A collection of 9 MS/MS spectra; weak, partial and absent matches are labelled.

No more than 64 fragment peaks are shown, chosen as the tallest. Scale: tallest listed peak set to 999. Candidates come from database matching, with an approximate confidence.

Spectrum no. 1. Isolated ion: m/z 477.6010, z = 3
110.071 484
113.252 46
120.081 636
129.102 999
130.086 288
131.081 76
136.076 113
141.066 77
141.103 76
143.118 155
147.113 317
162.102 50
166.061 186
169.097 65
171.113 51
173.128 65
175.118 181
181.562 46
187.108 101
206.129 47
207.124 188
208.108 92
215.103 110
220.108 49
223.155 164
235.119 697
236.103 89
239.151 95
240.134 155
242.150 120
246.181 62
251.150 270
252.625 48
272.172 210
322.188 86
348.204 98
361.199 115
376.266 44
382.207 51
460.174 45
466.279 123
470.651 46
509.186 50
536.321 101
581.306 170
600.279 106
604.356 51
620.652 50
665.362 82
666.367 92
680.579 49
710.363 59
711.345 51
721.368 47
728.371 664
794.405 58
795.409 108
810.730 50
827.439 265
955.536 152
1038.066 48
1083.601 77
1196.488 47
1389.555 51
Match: PHLQKVFDRYK - 0.99
Calculated monoisotopic mass: 1429.7830 Da
Identified fragments:
110.071 imm. H
120.081 imm. F
129.102 y1-H2O
130.086 y1-NH3
136.076 imm. Y
147.113 y1
207.124 a2
223.155 internal HL-CO
235.119 b2
242.150 internal LQ
251.150 internal HL
348.204 b3
466.279 y3
581.306 y4
604.356 b5
710.363 y5-H2O
711.345 y5-NH3
728.371 y5
827.439 y6
955.536 y7
1083.601 y8

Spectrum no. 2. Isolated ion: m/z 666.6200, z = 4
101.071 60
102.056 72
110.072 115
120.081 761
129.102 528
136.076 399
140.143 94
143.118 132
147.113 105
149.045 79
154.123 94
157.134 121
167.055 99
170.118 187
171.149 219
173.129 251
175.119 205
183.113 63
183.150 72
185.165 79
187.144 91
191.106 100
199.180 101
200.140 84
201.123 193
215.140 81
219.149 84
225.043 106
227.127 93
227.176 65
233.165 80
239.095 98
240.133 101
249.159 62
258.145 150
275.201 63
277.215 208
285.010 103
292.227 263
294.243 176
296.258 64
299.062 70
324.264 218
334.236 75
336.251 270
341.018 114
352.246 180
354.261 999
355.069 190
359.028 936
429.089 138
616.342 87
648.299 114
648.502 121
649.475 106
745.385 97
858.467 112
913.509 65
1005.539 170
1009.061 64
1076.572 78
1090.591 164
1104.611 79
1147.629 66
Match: ISGLIYEETRGVLKVFLENVIRD - 0.90
Calculated monoisotopic mass: 2662.4694 Da
Protein match: Histone H4 (H4C1, P62805)
Position in protein: 47-69
Protein's organism: Homo sapiens
Identified fragments:
102.056 imm. E
120.081 imm. F
136.076 imm. Y
173.129 a2
183.113 b2-H2O
201.123 b2
240.133 b3-H2O
258.145 b3
616.342 y5
745.385 y6
858.467 y7
1005.539 y8
1009.061 y17++
1090.591 y18++
1104.611 y9

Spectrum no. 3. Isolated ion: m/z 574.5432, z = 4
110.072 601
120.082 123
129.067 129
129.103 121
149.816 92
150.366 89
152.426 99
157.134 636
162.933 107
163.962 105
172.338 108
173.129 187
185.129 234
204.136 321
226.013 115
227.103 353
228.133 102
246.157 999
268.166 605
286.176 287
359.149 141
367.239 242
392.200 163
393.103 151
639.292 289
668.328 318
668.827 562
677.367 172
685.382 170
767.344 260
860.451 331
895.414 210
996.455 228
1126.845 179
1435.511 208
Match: QQYRALTVPELTQQMFDAR - 0.90
Calculated monoisotopic mass: 2294.1478 Da
Protein match: Tubulin beta-6 chain (TUBB6, Q9BUF5)
Position in protein: 279-297
Protein's organism: Homo sapiens
Identified fragments:
120.082 imm. F
246.157 y2
268.166 internal ALT-H2O
286.176 internal ALT
392.200 a3
639.292 y5
668.328 y11++
767.344 y6
860.451 y15++
895.414 y7
996.455 y8

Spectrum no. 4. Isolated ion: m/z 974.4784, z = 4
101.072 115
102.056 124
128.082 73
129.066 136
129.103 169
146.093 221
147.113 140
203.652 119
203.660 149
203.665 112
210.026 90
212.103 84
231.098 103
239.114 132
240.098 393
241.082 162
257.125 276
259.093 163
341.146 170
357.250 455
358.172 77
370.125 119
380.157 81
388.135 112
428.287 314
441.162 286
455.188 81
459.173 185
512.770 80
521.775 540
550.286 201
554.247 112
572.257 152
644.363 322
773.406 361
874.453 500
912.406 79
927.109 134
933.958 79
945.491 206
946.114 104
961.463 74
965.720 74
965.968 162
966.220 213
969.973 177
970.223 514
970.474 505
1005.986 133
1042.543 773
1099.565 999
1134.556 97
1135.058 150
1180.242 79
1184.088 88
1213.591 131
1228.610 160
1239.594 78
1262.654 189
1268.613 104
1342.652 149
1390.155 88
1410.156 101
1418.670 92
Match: [+42.0106]-EATKEEEAIKEEVVKEPKDEAQNEGPATESEAPLK - 0.90
Calculated monoisotopic mass: 3893.8906 Da
Protein match: Cell cycle and apoptosis regulator protein 2 (CCAR2, Q8N163)
Position in protein: 582-616
Protein's organism: Homo sapiens
Identified fragments:
101.072 imm. Q
102.056 imm. E
129.103 y1-H2O
147.113 y1
231.098 internal TE
241.082 internal EE-H2O
259.093 internal EE
357.250 y3
370.125 internal EEE-H2O
388.135 internal EEE
428.287 y4
459.173 internal EEEA
512.770 y10-H2O++
521.775 y10++
550.286 y11++
644.363 y6
773.406 y7
874.453 y8
945.491 y9
969.973 precursor-H2O++++
970.223 precursor-NH3++++
970.474 precursor-NH3++++ M+1
1005.986 y19++
1042.543 y10
1099.565 y11
1134.556 y21++
1135.058 y21++ M+1
1184.088 y22++
1228.610 y12
1268.613 b22-NH3++
1342.652 y13
1390.155 b24-NH3++
1418.670 b25-NH3++

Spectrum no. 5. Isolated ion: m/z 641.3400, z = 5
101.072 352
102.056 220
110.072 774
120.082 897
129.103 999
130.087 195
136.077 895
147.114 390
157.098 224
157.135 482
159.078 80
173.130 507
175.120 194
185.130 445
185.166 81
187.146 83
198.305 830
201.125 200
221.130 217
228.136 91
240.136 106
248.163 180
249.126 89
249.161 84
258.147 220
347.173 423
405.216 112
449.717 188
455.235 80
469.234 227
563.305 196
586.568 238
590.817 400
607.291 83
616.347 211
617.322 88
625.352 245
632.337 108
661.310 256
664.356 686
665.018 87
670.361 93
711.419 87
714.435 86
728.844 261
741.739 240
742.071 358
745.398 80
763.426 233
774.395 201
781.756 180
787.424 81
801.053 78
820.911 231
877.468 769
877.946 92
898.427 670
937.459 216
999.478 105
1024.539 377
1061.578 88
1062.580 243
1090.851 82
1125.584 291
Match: N[+0.9840]C[+57.0215]PFSQRLFMVLWLKGVTFNVTTVDTK - 0.70 / NC[+57.0215]PFSQ[+0.9840]RLFMVLWLKGVTFNVTTVDTK - 0.15
Protein match: Chloride intracellular channel protein 1 (CLIC1, O00299)
Position in protein: 23-49
Protein's organism: Homo sapiens
Identified fragments for the leading candidate:
101.072 imm. Q
120.082 imm. F
129.103 y1-H2O
130.087 y1-NH3
147.114 y1
240.136 internal GVT-H2O
248.163 y2
258.147 internal GVT
405.216 internal GVTF
563.305 y5
632.337 y12-H2O++
664.356 y6
763.426 y7
877.468 y8
1024.539 y9
1125.584 y10

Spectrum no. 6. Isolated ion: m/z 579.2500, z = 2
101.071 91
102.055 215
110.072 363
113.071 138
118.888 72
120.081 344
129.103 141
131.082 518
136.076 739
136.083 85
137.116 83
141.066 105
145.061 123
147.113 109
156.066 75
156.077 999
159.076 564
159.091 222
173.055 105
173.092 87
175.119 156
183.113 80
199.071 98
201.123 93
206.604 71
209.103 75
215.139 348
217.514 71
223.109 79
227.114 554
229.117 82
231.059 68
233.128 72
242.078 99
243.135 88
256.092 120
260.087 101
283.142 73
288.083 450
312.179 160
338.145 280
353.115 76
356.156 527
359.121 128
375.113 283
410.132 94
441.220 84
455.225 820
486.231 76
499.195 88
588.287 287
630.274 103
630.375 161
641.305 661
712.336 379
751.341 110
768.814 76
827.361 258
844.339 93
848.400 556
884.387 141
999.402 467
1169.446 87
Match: ASN[+0.9840]GDAWVEAH - 0.99
Calculated monoisotopic mass: 1156.4785 Da
Protein match: Stress-70 protein, mitochondrial (HSPA9, P38646)
Position in protein: 147-157
Protein's organism: Homo sapiens
Identified fragments:
102.055 imm. E
110.072 imm. H
131.082 a2
141.066 b2-H2O
145.061 internal N[+0.9840]G-CO
156.077 y1
159.076 b2
159.091 imm. W
173.055 internal N[+0.9840]G
201.123 internal VE-CO
209.103 y2-H2O
227.114 y2
229.117 internal VE
242.078 internal SN[+0.9840]G-H2O
256.092 b3-H2O
260.087 internal SN[+0.9840]G
288.083 internal N[+0.9840]GD
338.145 y3-H2O
356.156 y3
359.121 internal N[+0.9840]GDA
375.113 internal SN[+0.9840]GD
455.225 y4
486.231 internal AWVE
641.305 y5
712.336 y6
827.361 y7
884.387 y8

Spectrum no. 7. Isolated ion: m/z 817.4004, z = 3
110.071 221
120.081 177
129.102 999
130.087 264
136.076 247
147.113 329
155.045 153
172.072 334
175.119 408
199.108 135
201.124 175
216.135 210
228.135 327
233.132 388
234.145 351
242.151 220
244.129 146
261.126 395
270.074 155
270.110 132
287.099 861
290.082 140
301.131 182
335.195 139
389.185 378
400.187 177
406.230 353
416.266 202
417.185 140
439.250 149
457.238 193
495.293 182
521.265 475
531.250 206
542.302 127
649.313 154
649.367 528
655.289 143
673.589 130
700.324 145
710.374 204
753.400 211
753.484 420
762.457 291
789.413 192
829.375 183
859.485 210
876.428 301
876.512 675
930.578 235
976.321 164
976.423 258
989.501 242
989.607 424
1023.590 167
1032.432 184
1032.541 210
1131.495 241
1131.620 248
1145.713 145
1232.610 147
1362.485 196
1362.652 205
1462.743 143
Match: GNDLYHEM[+15.9949]IESGVINLKDATSK - 0.90
Calculated monoisotopic mass: 2449.1795 Da
Protein match: ATP synthase F(1) complex subunit beta, mitochondrial (ATP5F1B, P06576)
Position in protein: 243-264
Protein's organism: Homo sapiens
Identified fragments:
110.071 imm. H
129.102 y1-H2O
130.087 y1-NH3
136.076 imm. Y
147.113 y1
155.045 b2-NH3
172.072 b2
216.135 y2-H2O
234.145 y2
244.129 internal SGV
270.074 b3-NH3
287.099 b3
335.195 y3
400.187 b4
406.230 y4
495.293 y9++
521.265 y5

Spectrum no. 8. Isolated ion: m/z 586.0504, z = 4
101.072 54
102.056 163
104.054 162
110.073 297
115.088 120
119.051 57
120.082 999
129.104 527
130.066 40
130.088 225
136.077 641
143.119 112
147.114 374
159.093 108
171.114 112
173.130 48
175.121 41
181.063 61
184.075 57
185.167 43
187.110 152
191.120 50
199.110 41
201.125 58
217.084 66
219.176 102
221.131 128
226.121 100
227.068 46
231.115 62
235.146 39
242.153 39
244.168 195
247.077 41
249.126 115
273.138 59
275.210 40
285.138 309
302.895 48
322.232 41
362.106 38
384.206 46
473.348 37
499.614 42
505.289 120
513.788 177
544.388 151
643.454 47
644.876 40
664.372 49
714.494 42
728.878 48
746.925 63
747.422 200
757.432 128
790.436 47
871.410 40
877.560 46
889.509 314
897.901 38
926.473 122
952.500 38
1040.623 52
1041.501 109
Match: FYGSKEDPQTFYYAVAVVKK picked at isotope +1 - 0.80 / FYGSKEDPQ[+0.9840]TFYYAVAVVKK - 0.10
Protein match: Serotransferrin (TF, P02787)
Position in protein: 103-122
Protein's organism: Homo sapiens
Identified fragments for the leading candidate:
101.072 imm. Q
102.056 imm. E
120.082 imm. F
129.104 y1-H2O
130.088 y1-NH3
136.077 imm. Y
147.114 y1
242.153 internal AVA
275.210 y2
322.232 y6++
473.348 y4
505.289 y13+++
544.388 y5
643.454 y6
644.876 y11++
714.494 y7
757.432 y13++
877.560 y8
1040.623 y9

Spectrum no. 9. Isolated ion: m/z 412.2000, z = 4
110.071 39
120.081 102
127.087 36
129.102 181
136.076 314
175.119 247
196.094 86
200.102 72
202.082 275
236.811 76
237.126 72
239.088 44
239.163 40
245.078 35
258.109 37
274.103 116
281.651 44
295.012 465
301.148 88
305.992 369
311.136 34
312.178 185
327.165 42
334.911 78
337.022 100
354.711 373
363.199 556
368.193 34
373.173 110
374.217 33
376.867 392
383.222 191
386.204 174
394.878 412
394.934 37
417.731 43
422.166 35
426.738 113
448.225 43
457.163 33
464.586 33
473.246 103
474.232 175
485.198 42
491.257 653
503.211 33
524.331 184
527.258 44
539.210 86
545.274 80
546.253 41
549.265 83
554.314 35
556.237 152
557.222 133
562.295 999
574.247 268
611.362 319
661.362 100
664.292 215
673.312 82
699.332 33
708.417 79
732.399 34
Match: KQEYDESGPSIVHR picked at isotope +1 - 0.90
Calculated monoisotopic mass: 1643.7903 Da
Identified fragments:
110.071 imm. H
120.081 b2-H2O++
136.076 imm. Y
175.119 y1
236.811 y6+++
274.103 internal ESG
312.178 y2
354.711 y6++
368.193 b3-H2O
374.217 y7-H2O++
383.222 y7++
386.204 b3
417.731 y8-H2O++
426.738 y8++
491.257 y9++
524.331 y4
549.265 b4
611.362 y5
664.292 b5
708.417 y6

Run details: Sample species: Homo sapiens. Fragmented using HCD.